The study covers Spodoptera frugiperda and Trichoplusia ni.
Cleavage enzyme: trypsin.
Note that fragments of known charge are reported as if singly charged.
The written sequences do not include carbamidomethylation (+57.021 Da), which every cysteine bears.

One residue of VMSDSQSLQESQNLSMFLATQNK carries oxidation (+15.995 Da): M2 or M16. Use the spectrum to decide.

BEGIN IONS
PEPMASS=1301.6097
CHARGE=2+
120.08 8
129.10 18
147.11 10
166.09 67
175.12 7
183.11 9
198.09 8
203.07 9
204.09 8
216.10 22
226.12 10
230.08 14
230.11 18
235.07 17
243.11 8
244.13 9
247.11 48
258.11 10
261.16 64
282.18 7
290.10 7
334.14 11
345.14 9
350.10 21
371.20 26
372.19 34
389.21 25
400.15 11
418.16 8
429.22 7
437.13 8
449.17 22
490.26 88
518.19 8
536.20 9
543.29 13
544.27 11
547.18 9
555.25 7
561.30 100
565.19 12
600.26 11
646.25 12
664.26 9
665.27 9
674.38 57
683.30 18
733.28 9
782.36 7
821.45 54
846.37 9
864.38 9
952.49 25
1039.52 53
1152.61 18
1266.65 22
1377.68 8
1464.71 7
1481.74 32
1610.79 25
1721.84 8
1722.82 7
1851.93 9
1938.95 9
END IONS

b(2) at 247.11, y(9) at 1039.52 and y(13) at 1481.74: consistent with M2, not with M16. M2 bears the modification, and the peptide is VM(+15.99)SDSQSLQESQNLSMFLATQNK.

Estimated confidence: high, 99%
Peak annotations: {"y(1)": 147.11, "y(2)": 261.16, "y(3)": 389.21, "y(4)": 490.26, "y(5)": 561.30, "y(6)": 674.38, "y(7)": 821.45, "y(8)": 952.49, "y(9)": 1039.52, "y(10)": 1152.61, "y(11)": 1266.65, "y(13)": 1481.74, "y(14)": 1610.79, "y(16)": 1851.93, "y(17)": 1938.95, "b(2)": 247.11, "b(3)": 334.14, "b(4)": 449.17, "b(5)": 536.20, "b(6)": 664.26, "b(8)": 864.38, "y(1)-H2O": 129.10, "y(2)-NH3": 244.13, "y(3)-H2O": 371.20, "y(3)-NH3": 372.19, "y(5)-H2O": 543.29, "y(5)-NH3": 544.27, "y(12)-NH3": 1377.68, "y(13)-NH3": 1464.71, "b(2)-CH4SO": 183.11, "b(5)-H2O": 518.19, "b(6)-CH4SO": 600.26, "b(6)-H2O": 646.25, "b(7)-H2O": 733.28, "b(8)-H2O": 846.37, "internal SQ-H2O": 198.09, "internal SD": 203.07, "internal SQ": 216.10, "internal TQ": 230.11, "internal M(+15.99)S": 235.07, "internal QN": 243.11, "internal QE": 258.11, "internal SDS": 290.10, "internal QES": 345.14, "internal M(+15.99)SD": 350.10, "internal SDSQ": 418.16, "internal M(+15.99)SDS": 437.13, "imm(F)": 120.08}